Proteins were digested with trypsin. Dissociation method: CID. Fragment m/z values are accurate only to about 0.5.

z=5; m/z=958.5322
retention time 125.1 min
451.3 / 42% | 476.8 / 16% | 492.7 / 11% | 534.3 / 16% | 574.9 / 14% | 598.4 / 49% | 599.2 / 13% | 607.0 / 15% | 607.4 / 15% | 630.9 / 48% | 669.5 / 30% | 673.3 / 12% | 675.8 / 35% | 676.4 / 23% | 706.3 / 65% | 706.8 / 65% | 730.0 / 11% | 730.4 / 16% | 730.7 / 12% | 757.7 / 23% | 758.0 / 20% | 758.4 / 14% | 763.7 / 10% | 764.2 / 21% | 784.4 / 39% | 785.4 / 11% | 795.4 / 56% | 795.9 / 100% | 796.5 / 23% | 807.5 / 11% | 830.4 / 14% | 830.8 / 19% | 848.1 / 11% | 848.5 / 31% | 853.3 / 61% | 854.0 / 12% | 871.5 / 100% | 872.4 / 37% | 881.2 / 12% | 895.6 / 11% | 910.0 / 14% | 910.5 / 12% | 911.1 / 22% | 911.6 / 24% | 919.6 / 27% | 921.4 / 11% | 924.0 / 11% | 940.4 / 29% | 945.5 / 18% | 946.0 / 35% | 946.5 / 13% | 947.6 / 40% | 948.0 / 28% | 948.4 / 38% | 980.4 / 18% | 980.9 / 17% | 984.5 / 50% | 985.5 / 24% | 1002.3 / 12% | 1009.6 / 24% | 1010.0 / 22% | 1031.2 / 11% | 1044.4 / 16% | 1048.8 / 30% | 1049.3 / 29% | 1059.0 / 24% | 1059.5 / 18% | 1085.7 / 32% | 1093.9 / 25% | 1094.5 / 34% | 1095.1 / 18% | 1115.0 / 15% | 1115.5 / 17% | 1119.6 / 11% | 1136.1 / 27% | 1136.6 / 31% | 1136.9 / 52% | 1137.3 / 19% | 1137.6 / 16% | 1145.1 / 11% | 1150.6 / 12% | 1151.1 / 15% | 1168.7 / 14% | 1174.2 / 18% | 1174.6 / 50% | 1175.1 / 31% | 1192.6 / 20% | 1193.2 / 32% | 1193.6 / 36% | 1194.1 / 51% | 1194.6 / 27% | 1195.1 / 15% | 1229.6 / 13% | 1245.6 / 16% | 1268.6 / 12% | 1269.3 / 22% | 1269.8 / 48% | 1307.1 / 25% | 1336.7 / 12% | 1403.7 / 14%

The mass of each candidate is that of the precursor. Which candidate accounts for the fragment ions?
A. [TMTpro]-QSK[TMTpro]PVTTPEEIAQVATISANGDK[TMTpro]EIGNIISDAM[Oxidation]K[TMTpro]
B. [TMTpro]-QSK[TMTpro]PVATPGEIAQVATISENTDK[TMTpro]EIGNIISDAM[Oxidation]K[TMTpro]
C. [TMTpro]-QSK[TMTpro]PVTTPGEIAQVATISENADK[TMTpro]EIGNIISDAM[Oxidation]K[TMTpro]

A. Matched b and y fragment ions: 31 for A, 23 for B and 24 for C.

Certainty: confident
Ion assignments: {"y1": 451.3, "b3++": 476.8, "b5++": 574.9, "y2": 598.4, "y2 isotope": 599.2, "y3": 669.5, "b7++": 675.8, "y4": 784.4, "y4 isotope": 785.4, "y5": 871.5, "y5 isotope": 872.4, "b11++": 910.0, "y6": 984.5, "y6 isotope": 985.5, "b13++": 1009.6, "b24+++": 1136.9, "y17++": 1194.1, "y9": 1268.6, "y20++": 1336.7}